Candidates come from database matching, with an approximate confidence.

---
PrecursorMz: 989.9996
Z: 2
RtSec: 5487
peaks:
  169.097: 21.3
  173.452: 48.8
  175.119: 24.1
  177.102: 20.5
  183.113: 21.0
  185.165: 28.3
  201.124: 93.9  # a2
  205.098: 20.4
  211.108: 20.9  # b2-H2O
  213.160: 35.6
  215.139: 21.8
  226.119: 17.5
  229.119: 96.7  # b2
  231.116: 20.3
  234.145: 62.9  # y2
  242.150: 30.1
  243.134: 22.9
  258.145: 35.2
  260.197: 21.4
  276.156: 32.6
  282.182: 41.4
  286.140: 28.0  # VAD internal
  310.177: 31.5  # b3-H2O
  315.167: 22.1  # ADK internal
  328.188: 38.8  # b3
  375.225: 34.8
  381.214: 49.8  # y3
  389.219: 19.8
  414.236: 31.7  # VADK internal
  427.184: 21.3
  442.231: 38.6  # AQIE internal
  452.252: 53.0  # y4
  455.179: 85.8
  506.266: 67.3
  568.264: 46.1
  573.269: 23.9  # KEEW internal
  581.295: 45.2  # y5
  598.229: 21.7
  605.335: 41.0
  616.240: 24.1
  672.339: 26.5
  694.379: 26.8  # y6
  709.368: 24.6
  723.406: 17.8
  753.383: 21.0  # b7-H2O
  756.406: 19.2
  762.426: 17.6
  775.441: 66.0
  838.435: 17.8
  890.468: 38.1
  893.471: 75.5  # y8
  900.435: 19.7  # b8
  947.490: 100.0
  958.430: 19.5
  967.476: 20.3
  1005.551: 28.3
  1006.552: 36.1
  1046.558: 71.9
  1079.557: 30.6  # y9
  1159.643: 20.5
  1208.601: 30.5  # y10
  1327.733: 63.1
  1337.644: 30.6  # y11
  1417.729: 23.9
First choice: EVVADKEEWAQIEAFSK [90%]
Monoisotopic mass: 1977.9684 Da; Matched intensity: 38%; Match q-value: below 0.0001; Protein: Lipoprotein (HMPREF0397_1998, D5RFL3); Position in protein: 151-167; Organism: Fusobacterium nucleatum
Probable second peptide in the scan: GFGSTNSPAIVGDGIVMVEK [z=2] - b2 205.10, y2 276.16, y3 375.23, y4 506.27, y5 605.34, y7 775.44, y8 890.47, y9 947.49, y10 1046.56, y11 1159.64, y13 1327.73

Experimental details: Biological source: Fusobacterium nucleatum subsp. nucleatum ATCC 23726. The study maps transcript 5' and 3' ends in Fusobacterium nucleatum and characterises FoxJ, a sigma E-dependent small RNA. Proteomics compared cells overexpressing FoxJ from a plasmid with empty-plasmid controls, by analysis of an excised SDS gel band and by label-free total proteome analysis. Experimental condition: strain: ATCC 23726; material: cells; genome: NZ_CP028109.1. Enzymatic digestion was performed using trypsin. Tandem mass spectra were obtained on Orbitrap Fusion by means of HCD fragmentation.